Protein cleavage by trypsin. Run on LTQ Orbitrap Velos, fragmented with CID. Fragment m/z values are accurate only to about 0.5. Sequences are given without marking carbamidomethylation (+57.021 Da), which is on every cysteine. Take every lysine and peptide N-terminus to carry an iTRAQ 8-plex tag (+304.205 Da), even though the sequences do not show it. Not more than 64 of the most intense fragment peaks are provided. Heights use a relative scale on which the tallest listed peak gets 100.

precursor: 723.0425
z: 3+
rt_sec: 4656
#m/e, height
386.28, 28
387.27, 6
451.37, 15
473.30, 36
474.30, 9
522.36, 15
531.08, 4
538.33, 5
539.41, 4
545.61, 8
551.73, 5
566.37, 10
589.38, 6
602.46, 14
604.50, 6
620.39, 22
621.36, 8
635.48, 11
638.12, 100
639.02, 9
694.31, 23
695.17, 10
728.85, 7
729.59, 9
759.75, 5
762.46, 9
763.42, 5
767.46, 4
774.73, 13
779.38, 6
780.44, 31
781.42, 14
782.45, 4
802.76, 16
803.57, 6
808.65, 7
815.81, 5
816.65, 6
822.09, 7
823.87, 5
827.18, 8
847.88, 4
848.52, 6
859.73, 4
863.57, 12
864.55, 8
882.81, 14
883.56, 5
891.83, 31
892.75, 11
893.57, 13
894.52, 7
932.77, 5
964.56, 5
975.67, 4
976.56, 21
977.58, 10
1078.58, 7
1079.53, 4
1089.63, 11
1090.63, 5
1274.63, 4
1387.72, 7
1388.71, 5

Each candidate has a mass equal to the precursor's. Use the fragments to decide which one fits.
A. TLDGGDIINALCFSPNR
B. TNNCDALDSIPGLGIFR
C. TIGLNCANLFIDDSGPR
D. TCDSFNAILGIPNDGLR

Option A, TLDGGDIINALCFSPNR. Ion matches (b and y): 14 for A, 2 for B, 4 for C and 1 for D.

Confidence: 0.99
Labelled peaks: 386.28 = y(3) | 387.27 = y(3) isotope | 473.30 = y(4) | 474.30 = y(4) isotope | 545.61 = b(8) 2+ | 602.46 = b(9) 2+ or y(5)-H2O | 620.39 = y(5) | 621.36 = y(5) isotope | 638.12 = b(10) 2+ | 694.31 = b(11) 2+ | 762.46 = y(6)-H2O | 767.46 = y(14) 2+ | 774.73 = b(12) 2+ | 780.44 = y(6) | 781.42 = y(6) isotope | 863.57 = b(6) | 864.55 = b(6) isotope | 882.81 = b(14)-H2O 2+ | 891.83 = b(14) 2+ | 893.57 = y(7) | 894.52 = y(7) isotope | 964.56 = y(8) | 976.56 = b(7) | 977.58 = b(7) isotope | 1078.58 = y(9) | 1079.53 = y(9) isotope | 1089.63 = b(8) | 1090.63 = b(8) isotope | 1274.63 = b(10) | 1387.72 = b(11) | 1388.71 = b(11) isotope